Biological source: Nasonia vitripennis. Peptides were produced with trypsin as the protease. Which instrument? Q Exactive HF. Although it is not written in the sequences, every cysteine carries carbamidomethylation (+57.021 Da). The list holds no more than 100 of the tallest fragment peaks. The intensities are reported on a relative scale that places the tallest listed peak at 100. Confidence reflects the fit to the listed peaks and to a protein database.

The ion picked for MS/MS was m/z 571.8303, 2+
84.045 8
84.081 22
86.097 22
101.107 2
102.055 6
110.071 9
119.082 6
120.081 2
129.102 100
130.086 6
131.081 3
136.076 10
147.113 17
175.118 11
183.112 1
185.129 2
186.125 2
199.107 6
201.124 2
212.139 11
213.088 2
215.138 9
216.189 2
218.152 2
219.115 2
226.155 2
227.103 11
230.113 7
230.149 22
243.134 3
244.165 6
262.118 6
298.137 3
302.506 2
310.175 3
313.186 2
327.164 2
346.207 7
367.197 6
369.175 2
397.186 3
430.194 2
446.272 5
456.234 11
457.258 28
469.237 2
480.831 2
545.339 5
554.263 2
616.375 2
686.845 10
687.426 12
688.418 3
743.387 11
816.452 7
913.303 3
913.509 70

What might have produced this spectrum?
{"TKPEAAVAISR": "99%"}

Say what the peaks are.
84.045 is immonium E-H2O | 84.081 is immonium K-NH3 | 86.097 is immonium L/I | 101.107 is immonium K | 102.055 is immonium E | 175.118 is y1 | 212.139 is b2-H2O | 230.149 is b2 | 298.137 is int. PEA | 310.175 is b3-NH3 | 313.186 is int. AAVA | 369.175 is int. PEAA | 446.272 is y4 | 457.258 is y9++ | 545.339 is y5 | 616.375 is y6 | 816.452 is y8 | 913.509 is y9

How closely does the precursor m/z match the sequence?
The deviation from the calculated m/z of 571.8300 is +0.5 ppm.

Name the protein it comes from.
Serine/arginine repetitive matrix protein 1 (A0A7M7T7H7), residues 250 to 260 (other genes whose proteins hold it: 8).